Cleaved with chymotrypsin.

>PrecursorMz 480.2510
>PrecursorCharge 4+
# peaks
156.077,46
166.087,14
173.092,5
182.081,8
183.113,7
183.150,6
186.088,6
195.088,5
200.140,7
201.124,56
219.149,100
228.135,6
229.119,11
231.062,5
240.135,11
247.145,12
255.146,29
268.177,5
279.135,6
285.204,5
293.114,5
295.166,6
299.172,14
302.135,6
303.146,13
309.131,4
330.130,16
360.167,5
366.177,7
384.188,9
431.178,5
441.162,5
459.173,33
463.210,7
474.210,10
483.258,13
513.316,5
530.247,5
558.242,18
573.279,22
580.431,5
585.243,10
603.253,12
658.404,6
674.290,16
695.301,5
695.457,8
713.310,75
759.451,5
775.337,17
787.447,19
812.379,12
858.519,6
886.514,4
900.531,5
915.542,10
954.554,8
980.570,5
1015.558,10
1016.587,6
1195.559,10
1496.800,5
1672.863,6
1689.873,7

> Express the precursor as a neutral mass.
By the relation M = (m/z − 1.00728) × 4, M is 1916.975 Da.

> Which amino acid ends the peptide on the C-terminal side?
Phenylalanine (F).

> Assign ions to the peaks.
- 166.09: y1
- 303.15: y2
- 360.17: y3
- 474.21: y4
- 603.25: y5
- 674.29: y6
- 775.34: y7
- 1689.87: y14
- 229.12: b2
- 513.32: b4
- 886.51: b7
- 1015.56: b8
- 585.24: y5-H2O
- 201.12: a2
- 858.52: a7
- 302.14: internal TAE
- 309.13: internal NGH

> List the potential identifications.
1. DLKRPIYEKTAENGHF (99%)

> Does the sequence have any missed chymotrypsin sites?
2, namely after L2 and Y7.

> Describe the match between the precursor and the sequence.
m/z (calc) = 480.2509; error = +0.2 ppm.

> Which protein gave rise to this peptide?
Probable S-adenosylmethionine synthase 1 (sams-1, O17680), residues 352 to 367.

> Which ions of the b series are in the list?
b2, b4, b7 and b8.